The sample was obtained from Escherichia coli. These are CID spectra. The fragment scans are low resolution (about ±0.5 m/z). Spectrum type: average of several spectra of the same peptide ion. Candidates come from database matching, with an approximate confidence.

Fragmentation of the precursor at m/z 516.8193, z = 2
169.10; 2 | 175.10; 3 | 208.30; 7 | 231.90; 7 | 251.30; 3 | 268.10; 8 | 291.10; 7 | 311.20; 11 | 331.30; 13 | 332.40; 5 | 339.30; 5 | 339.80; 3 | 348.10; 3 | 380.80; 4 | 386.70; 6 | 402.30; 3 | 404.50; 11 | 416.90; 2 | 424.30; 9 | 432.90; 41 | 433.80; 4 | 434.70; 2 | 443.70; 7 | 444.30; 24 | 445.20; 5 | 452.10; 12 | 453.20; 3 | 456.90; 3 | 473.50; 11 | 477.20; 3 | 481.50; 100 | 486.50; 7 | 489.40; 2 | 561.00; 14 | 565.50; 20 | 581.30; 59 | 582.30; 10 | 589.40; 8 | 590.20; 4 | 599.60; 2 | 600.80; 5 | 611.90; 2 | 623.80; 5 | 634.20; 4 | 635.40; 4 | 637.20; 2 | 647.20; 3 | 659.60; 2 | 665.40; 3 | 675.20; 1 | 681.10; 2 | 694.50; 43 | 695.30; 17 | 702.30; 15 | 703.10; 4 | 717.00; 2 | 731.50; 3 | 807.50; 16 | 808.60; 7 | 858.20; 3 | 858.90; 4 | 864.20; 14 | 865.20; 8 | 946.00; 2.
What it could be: {"APGLLHIVGR": 0.99}
PTMs: none; Elemental formula: C47H81N15O11; Theoretical neutral mass: 1031.6240 Da; Matched intensity: 62%; Backbone bonds with an ion: 8 of 9; Protein: tRNA(Ile)-lysidine synthase (tilS, P52097); Protein's organism: Escherichia coli
Peak assignments: 481.50 = y_9(2+) | 581.30 = y_5 | 694.50 = y_6 | 432.90 = y_8(2+) | 444.30 = y_4 | 807.50 = y_7 | 702.30 = b_7 | 331.30 = y_3 | 452.10 = b_5 | 311.20 = a_4 | 404.50 = y_7(2+) | 582.30 = y_5 M+1 | 589.40 = b_6 | 808.60 = y_7 M+1 | 445.20 = y_4 M+1 | 339.30 = b_4 | 453.20 = b_5 M+1 | 175.10 = y_1 | 169.10 = b_2